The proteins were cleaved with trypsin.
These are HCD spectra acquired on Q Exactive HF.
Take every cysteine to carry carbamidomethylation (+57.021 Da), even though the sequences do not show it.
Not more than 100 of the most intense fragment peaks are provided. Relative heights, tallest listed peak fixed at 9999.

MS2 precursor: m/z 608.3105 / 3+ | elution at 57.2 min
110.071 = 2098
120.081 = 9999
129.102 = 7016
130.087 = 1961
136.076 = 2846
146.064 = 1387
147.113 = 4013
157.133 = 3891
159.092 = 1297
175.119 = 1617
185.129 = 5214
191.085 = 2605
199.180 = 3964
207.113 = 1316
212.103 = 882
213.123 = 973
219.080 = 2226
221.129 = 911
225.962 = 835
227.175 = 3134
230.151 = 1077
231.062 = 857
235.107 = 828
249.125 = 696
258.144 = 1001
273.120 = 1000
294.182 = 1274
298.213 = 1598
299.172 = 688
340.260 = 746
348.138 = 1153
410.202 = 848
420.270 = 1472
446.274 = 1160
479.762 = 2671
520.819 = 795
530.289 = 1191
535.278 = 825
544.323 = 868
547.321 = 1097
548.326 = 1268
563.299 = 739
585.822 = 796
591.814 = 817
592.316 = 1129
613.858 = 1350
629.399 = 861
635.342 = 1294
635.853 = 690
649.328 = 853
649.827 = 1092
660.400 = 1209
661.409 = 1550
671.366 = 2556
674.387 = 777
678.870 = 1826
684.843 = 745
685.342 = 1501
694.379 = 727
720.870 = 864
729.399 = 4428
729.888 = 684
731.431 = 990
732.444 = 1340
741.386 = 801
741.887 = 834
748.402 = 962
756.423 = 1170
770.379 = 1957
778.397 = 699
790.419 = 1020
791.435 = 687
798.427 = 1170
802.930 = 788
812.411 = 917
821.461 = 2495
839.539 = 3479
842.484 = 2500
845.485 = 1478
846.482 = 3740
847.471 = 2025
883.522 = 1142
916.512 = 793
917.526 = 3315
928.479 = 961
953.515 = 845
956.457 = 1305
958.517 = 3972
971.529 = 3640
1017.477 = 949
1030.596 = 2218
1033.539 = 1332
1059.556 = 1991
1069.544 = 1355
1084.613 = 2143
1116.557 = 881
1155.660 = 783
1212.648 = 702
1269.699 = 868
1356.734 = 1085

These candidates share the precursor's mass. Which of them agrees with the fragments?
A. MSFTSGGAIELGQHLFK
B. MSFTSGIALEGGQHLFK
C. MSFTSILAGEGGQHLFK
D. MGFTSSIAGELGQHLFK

Choice A, MSFTSGGAIELGQHLFK. Tally of matched b and y ions: 14 for A, 10 for B, 10 for C and 6 for D.

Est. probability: 0.99
Interpreted peaks:
m/z 110.071: imm H
m/z 120.081: imm F
m/z 129.102: y1-H2O+
m/z 130.087: y1-NH3+
m/z 147.113: y1+
m/z 191.085: a2+
m/z 219.080: b2+
m/z 273.120: int SGGA
m/z 294.182: y2+
m/z 299.172: int LGQ
m/z 348.138: b3-H2O+
m/z 544.323: y4+
m/z 635.342: y12++
m/z 678.870: y13++
m/z 720.870: y14-NH3++
m/z 729.399: y6+
m/z 802.930: y15++
m/z 842.484: y7+
m/z 953.515: y8-H2O+
m/z 971.529: y8+
m/z 1084.613: y9+
m/z 1155.660: y10+
m/z 1269.699: y12+
m/z 1356.734: y13+
Apparently also in the isolation window: ALLANALTSALR/2 at m/z 607.37, with y1+ 175.119, b2+ 185.129, b3+ 298.213, y4+ 446.274, y5+ 547.321, y6+ 660.400, y8+ 845.485